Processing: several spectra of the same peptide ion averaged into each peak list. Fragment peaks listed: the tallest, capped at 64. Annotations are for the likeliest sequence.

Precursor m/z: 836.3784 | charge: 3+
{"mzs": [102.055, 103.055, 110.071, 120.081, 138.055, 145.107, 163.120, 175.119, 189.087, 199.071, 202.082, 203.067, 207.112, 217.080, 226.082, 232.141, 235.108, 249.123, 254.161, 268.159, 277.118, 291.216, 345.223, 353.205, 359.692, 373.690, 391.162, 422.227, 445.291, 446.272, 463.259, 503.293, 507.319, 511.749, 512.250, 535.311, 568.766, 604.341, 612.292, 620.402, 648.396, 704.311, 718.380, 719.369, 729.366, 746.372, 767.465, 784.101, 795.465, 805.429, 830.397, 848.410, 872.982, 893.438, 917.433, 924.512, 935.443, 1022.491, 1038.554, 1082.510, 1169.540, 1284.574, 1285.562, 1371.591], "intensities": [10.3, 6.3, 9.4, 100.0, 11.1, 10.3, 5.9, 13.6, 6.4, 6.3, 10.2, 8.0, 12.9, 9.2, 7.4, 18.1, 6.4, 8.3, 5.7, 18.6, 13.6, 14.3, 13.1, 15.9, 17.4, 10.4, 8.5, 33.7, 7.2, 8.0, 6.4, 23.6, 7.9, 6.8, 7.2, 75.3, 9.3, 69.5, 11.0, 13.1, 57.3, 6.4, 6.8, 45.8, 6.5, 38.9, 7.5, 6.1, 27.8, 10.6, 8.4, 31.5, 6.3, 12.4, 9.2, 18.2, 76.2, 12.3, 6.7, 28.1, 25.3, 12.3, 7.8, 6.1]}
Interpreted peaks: 175.119 y1, 232.141 y2, 345.223 y3, 446.272 y4, 503.293 y5, 604.341 y6, 719.369 y7, 848.410 y8, 935.443 y9, 1082.510 y10, 1169.540 y11, 1284.574 y12, 1371.591 y13, 353.205 b2, 746.372 b5, 373.690 b5^2, 893.438 b6, 1022.491 b7, 511.749 b7^2, 568.766 b8^2, 917.433 y9-H2O, 422.227 b3-H3PO4, 535.311 b4-H3PO4, 268.159 b4-H3PO4^2, 648.396 b5-H3PO4, 795.465 b6-H3PO4, 924.512 b7-H3PO4, 1038.554 b8-H3PO4, 704.311 b11-H2O^2, 718.380 a5, 189.087 internal-SE-CO, 199.071 internal-SE-H2O, 202.082 internal-NS, 203.067 internal-SD, 207.112 internal-SF-CO, 217.080 internal-SE, 235.108 internal-SF, 249.123 internal-FE-CO, 277.118 internal-FE, 391.162 internal-FEN, 102.055 imm. E, 110.071 imm. H, 120.081 imm. F, 145.107 cleaved tag, 512.250 b7^2 iso1, 1285.562 y12 iso1
Top candidate: (itraq4)-AHS(ph)LLFENSDSFSEDTGTLGR
Probability: 99%
PTMs: an iTRAQ 4-plex tag on the N-terminus and phosphorylation on S3; Theoretical neutral mass: 2506.1135 Da; Bonds covered: 17 of 20; Species: Mus musculus; Order taken from the database: A1-H2, S3-L5

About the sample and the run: Taxon: Mus musculus. Note that fragmentation was by HCD.